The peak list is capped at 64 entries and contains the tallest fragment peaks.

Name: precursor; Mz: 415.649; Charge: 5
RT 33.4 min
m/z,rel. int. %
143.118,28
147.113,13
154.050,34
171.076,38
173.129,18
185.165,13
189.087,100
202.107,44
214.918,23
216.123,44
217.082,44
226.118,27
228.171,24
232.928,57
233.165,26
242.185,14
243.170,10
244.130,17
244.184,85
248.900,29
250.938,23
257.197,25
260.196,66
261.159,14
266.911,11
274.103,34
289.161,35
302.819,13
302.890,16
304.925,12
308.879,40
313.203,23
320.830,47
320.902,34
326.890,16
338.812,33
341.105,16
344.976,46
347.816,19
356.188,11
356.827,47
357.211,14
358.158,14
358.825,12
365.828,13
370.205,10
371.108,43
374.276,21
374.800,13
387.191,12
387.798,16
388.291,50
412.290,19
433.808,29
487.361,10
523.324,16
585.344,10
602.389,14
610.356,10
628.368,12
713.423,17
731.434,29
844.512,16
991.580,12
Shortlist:
1. LSEGLKLVDKFLEDVKKL (prob. 0.99)
PTMs: none
Theoretical neutral mass: 2073.2085 Da
Matched intensity: 27%
Bonds covered: 9 of 17
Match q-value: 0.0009
Observed mass: 2073.209 Da
Order not shown by the fragments: L1-G4, L5-K6, L7-K10, K17-L18
Peak assignments: y(4)²⁺ = 244.184 | y(2) = 260.196 | y(3) = 388.291 | int. SEG = 274.103 | y(6) = 731.434 | int. GLKL = 412.290 | a(2) = 173.129 | y(6)-H2O = 713.423 | y(7) = 844.512 | y(6)-H2O²⁺ = 357.211 | y(2)-H2O = 242.185 | y(5) = 602.389 | int. LED = 358.158 | b(4) = 387.191 | b(6) = 628.368 | y(8) = 991.580 | y(4) = 487.361 | b(6)-H2O = 610.356 | y(2)-NH3 = 243.170

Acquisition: The sample originates from Homo sapiens. Experimental condition: material: urine; method: CE-MS/MS, Orbitrap Velos, positive mode, HCD. A protease was not used on the sample before the peptides were measured.